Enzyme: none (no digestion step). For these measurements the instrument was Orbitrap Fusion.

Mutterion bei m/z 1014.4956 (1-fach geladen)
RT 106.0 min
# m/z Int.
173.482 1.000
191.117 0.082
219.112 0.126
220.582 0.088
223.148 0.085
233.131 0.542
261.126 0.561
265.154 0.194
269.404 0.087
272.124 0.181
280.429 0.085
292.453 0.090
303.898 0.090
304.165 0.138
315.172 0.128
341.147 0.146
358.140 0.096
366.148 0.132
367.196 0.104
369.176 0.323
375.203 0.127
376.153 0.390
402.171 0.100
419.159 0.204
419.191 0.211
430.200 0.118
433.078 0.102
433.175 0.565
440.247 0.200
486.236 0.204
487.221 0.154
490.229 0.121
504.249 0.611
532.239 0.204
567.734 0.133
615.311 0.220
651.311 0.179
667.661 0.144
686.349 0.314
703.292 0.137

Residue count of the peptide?
Number of residues: 9.

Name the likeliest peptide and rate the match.
M(+15.99)LDGVFAFV (confidence 99%)

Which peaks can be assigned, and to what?
a2	233.131
b2	261.126
y2	265.154
internal DGV	272.124
internal GVF	304.165
b4-CH4SO	369.176
internal GVFA	375.203
b3	376.153
internal DGVF	419.191
b4	433.175
a5	504.249
b5	532.239
b6-CH4SO	615.311
b7-CH4SO	686.349

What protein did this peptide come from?
Asparagine synthetase [glutamine-hydrolyzing] (ASNS, P08243), residues 116 to 124.

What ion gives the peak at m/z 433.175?
What appears at m/z 433.175 is b4, namely the first 4 residues (MLDG), charge 1+.